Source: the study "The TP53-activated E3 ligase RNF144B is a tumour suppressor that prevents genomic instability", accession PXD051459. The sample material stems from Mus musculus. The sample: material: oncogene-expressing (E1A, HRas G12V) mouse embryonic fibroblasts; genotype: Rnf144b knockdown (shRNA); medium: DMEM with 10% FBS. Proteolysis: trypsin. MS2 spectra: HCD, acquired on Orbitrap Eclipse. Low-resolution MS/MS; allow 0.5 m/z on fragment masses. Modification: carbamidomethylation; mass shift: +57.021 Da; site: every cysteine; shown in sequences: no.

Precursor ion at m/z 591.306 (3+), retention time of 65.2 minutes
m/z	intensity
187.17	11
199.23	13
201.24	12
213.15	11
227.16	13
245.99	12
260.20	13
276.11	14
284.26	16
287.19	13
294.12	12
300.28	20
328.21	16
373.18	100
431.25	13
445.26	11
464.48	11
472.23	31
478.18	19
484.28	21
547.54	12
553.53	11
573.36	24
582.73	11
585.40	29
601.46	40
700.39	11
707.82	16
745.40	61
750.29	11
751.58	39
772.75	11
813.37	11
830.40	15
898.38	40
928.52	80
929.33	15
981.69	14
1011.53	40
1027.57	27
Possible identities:
* SLRPFPDDVCIVPEK, 0.99
PTMs: only the fixed ones
Molecular formula: C79H126N20O24S
Theoretical neutral mass: 1770.8975 Da
Share of listed intensity explained: 52%
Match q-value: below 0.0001
Taxon: Mus musculus
Precursor neutral mass: 1770.896 Da
Residues the ladder does not order: S1-L2, R3-F5, P6-D8, E14-K15
Ion assignments:
ion	m/z
y2 +EK	276.11
y3 +P	373.18
y3++	187.17
y4 +V	472.23
y5 +I	585.40
y6 +C	745.40
b2 +SL	201.24
b5 +RPF	601.46
b8 +PDD	928.52
b9 +V	1027.57
b12++ +CIV	700.39
a5	573.36
b7 or b14++	813.37
b8 isotope	929.33